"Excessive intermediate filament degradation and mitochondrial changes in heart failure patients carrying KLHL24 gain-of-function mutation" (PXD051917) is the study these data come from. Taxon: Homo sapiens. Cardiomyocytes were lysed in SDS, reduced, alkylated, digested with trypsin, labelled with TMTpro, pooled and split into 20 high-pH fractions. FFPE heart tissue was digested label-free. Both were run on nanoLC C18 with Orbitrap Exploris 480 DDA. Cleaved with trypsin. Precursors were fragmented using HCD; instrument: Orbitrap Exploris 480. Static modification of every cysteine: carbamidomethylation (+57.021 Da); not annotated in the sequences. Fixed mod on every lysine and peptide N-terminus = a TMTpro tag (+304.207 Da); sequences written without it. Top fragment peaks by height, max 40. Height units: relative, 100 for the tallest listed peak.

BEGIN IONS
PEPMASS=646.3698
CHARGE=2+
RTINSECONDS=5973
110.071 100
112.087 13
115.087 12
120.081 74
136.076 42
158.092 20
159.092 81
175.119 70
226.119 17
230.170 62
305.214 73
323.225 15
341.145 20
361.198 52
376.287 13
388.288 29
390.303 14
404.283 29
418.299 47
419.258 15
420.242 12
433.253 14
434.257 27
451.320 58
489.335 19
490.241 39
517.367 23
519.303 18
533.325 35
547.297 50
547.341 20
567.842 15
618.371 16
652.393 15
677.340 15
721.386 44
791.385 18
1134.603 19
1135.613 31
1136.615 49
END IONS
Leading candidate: LAVVDEWR (high)
Modified residues: only the fixed ones | Formula: C53[13C]7H95N13[15N]2O16 | Theoretical neutral mass: 1290.7257 Da | Precursor error: -0.5 ppm | Matched intensity: 32% | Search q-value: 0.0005 | Source protein: N-acylneuraminate cytidylyltransferase (CMAS, Q8NFW8) | Protein positions: 351-358 | Neutral mass: 1290.725 Da | Order not shown by the fragments: V3-D5
Labelled peaks:
175.119  y(1)
361.198  y(2)
490.241  y(3)
418.299  b(1)
489.335  b(2)
158.092  y(1)-NH3
390.303  a(1)
112.087  imm(R-NH3)
159.092  imm(W)
305.214  intact tag